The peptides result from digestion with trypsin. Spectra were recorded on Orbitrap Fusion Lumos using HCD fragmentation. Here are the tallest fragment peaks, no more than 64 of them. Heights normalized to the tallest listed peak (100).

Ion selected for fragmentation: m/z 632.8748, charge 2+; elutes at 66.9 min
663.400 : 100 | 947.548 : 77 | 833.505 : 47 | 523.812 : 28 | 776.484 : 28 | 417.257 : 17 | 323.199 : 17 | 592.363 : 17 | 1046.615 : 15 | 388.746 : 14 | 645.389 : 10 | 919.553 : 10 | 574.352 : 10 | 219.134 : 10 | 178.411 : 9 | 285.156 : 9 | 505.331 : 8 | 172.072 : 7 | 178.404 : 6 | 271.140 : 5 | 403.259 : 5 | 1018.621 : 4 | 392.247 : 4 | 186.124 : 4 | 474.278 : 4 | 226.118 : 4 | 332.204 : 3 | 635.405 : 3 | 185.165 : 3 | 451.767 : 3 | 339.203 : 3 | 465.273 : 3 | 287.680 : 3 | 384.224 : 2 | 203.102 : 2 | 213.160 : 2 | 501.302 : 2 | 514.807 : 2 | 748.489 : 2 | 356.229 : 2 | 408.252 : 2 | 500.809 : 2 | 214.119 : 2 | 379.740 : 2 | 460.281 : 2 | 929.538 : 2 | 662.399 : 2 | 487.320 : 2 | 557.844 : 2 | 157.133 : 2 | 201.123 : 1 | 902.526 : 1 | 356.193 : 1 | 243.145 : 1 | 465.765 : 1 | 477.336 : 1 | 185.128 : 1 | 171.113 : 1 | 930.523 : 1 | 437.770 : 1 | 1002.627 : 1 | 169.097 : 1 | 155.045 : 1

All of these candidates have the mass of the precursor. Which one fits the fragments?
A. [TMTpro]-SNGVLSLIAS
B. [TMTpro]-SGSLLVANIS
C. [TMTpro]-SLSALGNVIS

Answer C: [TMTpro]-SLSALGNVIS. b and y ions that find a matching peak: 2 for A, 3 for B and 9 for C.

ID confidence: 99%
Fragment assignments:
- 219.134: y2
- 392.247: b1
- 505.331: b2
- 592.363: b3
- 663.400: b4
- 776.484: b5
- 833.505: b6
- 947.548: b7
- 1046.615: b8
- 201.123: y2-H2O
- 487.320: b2-H2O
- 574.352: b3-H2O
- 645.389: b4-H2O
- 929.538: b7-H2O
- 930.523: b7-NH3
- 477.336: a2
- 635.405: a4
- 748.489: a5
- 919.553: a7
- 1018.621: a8
- 157.133: AL-CO internal
- 171.113: LG internal
- 172.072: GN internal
- 185.128: AL internal
- 185.165: VI-CO internal
- 186.124: NV-CO internal
- 213.160: VI internal
- 214.119: NV internal
- 271.140: GNV internal
- 285.156: LGN internal
- 356.193: ALGN internal
- 384.224: LGNV internal